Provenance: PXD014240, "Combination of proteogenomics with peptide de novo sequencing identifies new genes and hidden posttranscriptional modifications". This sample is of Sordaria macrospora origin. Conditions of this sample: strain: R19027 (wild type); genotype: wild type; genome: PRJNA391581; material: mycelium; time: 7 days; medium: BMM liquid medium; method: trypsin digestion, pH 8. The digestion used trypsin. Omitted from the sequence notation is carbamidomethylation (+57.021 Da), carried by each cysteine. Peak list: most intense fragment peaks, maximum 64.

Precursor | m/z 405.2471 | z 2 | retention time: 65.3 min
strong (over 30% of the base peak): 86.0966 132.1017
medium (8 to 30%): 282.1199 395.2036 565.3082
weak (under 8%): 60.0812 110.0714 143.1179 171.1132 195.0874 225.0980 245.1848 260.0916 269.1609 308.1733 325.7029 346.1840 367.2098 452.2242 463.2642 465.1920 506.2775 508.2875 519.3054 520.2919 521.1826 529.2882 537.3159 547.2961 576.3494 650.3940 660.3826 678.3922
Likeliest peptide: SHGLLGLL
Conf.: 99%
Close rivals: none close
Calculated mass: 808.4807 Da | Intensity explained: 87% | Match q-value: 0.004 | Stretches of unproven order: S1-H2
Assignments: 86.0966 imm(L/I) | 132.1017 y1 | 565.3082 b6 | 282.1199 b3 | 395.2036 b4 | 225.0980 b2 | 547.2961 b6-H2O | 678.3922 b7 | 537.3159 a6 | 650.3940 a7 | 508.2875 b5 | 367.2098 a4 | 245.1848 y2 | 171.1132 int(GL) | 143.1179 int(GL-CO) | 110.0714 imm(H) | 308.1733 int(HGL) | 195.0874 int(HG) | 660.3826 b7-H2O